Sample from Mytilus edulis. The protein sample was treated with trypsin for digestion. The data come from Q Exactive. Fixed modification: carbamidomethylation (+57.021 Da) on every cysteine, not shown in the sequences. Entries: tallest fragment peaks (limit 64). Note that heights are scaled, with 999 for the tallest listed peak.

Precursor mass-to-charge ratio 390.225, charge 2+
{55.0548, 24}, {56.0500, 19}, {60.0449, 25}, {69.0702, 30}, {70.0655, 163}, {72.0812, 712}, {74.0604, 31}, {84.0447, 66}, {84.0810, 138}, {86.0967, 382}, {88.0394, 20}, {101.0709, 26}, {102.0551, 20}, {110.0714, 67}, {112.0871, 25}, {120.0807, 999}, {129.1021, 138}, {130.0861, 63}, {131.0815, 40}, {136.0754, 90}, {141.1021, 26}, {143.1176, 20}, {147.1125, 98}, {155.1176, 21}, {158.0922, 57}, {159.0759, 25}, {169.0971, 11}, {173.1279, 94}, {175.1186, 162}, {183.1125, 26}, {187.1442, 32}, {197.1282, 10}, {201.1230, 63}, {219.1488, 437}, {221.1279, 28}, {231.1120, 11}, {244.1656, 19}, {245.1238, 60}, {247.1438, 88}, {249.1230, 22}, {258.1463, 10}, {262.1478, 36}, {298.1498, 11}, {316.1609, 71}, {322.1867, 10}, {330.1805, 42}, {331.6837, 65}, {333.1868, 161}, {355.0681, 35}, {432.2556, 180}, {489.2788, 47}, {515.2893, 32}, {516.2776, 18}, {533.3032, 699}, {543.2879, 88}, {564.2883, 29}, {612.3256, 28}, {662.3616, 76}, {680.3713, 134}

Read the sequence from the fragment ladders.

The precursor is at m/z 390.225, its charge is 2+, and its neutral mass is 778.435 Da.

y-ion ladder, read starting at the C-terminus, from H2O plus a proton (19.018):
y1 175.1186: +156.1008 = R
y2 262.1478: +87.0292 = S
y3 333.1868: +71.0390 = A
y4 432.2556: +99.0688 = V
y5 533.3032: +101.0476 = T
y6 680.3713: +147.0681 = F
Beyond the last y ion, up to the whole peptide (MH+): 99.07 = V

Answer: the peptide is VFTVASR, with calculated mass 778.434 Da.

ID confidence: almost certain, 99%
Labelled peaks:
* 175.1186 = y1
* 262.1478 = y2
* 333.1868 = y3
* 432.2556 = y4
* 533.3032 = y5
* 680.3713 = y6
* 247.1438 = b2
* 158.0922 = y1-17
* 245.1238 = y2-17
* 316.1609 = y3-17
* 515.2893 = y5-18
* 516.2776 = y5-17
* 662.3616 = y6-18
* 331.6837 = y6-18^2
* 330.1805 = b3-18
* 219.1488 = a2
* 131.0815 = int AS-28
* 159.0759 = int AS
* 173.1279 = int TV-28
* 183.1125 = int TV-18
* 201.1230 = int TV
* 221.1279 = int FT-28
* 231.1120 = int FT-18
* 249.1230 = int FT
* 258.1463 = int VAS
* 60.0449 = immonium S
* 72.0812 = immonium V
* 74.0604 = immonium T
* 112.0871 = immonium R-17
* 120.0807 = immonium F